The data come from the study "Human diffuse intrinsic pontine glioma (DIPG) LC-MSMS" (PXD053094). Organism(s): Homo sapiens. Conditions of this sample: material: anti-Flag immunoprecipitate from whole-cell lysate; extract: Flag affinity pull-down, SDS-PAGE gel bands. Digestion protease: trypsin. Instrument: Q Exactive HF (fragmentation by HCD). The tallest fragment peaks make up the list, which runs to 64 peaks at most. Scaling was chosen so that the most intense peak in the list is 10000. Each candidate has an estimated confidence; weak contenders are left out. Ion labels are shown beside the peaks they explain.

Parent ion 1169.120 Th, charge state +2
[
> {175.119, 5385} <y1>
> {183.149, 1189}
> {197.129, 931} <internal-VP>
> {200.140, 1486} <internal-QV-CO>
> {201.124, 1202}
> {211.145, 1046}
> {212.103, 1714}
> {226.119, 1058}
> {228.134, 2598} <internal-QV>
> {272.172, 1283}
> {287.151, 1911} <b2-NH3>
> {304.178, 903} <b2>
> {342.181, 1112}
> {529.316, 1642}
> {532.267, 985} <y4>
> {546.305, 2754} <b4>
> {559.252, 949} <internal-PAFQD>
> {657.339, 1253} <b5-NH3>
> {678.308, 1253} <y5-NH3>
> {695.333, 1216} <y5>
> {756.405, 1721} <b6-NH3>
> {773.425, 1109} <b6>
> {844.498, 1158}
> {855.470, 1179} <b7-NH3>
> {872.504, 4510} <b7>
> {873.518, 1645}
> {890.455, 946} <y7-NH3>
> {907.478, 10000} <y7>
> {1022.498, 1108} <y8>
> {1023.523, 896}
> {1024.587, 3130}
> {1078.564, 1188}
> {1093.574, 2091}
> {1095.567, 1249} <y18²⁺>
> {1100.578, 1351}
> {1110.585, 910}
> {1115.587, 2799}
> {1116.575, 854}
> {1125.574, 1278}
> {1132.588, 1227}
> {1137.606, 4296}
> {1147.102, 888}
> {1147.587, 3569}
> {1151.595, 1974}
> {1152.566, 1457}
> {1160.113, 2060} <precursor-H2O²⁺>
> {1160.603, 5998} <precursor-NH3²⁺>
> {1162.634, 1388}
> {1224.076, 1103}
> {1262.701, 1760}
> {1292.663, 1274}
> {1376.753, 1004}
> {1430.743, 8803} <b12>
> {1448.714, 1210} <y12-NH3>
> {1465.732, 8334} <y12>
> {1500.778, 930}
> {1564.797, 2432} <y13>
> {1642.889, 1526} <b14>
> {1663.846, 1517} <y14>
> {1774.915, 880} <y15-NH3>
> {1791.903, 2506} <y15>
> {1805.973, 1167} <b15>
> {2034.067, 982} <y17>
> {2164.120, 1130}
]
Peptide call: FRLEQVVPAFQDLVYGWNR, probability 99%
Matched intensity: 62%
Bonds covered: 11 of 18
Taxon: Homo sapiens
Observed mass: 2336.225 Da